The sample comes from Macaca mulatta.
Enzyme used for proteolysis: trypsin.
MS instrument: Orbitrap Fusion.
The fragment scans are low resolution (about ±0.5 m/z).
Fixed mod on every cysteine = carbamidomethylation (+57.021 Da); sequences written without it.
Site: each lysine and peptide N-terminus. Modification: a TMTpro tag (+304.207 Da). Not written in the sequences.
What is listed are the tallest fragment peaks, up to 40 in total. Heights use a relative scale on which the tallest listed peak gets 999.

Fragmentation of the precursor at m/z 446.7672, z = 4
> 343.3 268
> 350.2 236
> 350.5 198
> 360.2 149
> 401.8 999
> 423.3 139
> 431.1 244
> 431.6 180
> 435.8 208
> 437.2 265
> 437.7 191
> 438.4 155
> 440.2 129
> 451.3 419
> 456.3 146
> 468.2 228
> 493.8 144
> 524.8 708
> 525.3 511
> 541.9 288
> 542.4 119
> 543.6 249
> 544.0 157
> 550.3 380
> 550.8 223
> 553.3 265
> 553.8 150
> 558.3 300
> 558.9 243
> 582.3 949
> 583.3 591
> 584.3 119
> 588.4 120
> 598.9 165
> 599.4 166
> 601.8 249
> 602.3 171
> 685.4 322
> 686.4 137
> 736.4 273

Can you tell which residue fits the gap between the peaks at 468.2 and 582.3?
A gap of 114.1 fits asparagine (N), residue mass 114.0.

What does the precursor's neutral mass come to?
That works out to 1783.040 Da: (m/z − 1.00728) × 4.

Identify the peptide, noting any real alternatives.
YNPGHLLPHK (99%)

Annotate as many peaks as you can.
y8³⁺ (401.8); b5²⁺ (437.2); y1 (451.3); y5²⁺ (456.3); b1 (468.2); b6²⁺ (493.8); y6²⁺ (524.8); b7²⁺ (550.3); y7²⁺ (553.3); b2 (582.3); y2 (588.4); b8²⁺ (598.9); y8²⁺ (601.8); y3 (685.4); y3 isotope (686.4); b4 (736.4)

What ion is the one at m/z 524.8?
Peak m/z 524.8 -> y6²⁺: the last 6 residues (HLLPHK), charge 2+.

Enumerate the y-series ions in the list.
y1, y2, y3, y5, y6, y7 and y8.

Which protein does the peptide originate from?
Alpha-L-fucosidase (FUCA2, A0A5F8AA32), residues 279 to 288.